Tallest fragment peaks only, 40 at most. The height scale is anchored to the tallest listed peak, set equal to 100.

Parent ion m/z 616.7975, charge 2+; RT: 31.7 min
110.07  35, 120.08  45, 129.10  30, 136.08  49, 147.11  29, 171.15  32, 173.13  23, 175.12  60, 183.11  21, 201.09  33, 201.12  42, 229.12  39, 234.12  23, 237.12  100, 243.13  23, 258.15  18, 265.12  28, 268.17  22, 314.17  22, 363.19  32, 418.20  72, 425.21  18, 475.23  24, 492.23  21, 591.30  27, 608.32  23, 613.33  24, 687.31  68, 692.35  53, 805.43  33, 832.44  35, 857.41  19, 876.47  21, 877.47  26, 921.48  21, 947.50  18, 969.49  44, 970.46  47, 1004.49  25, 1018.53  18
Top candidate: VEFGLPDQDGR 98%
Mods: none | Molecular formula: C53H81N15O19 | Calculated monoisotopic mass: 1231.5833 Da | Share of listed intensity explained: 26% | Cleavages seen: 5 of 10 | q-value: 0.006 | Source protein: 26S proteasome regulatory subunit 7 (Rpt1, Q7KMQ0)
Matched peaks: y1 175.12; y4 475.23; y6 687.31; y8 857.41; y9 1004.49; b2 229.12; a2 201.12; internal GLP 268.17; F immonium 120.08

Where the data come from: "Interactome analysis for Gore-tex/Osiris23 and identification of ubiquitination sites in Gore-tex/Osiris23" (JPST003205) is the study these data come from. Taxon: Drosophila melanogaster. Sample details: strain: Schneider 2 (S2) cells; material: cultured cells; medium: Sf-900II serum-free medium. The proteins underwent trypsin digestion.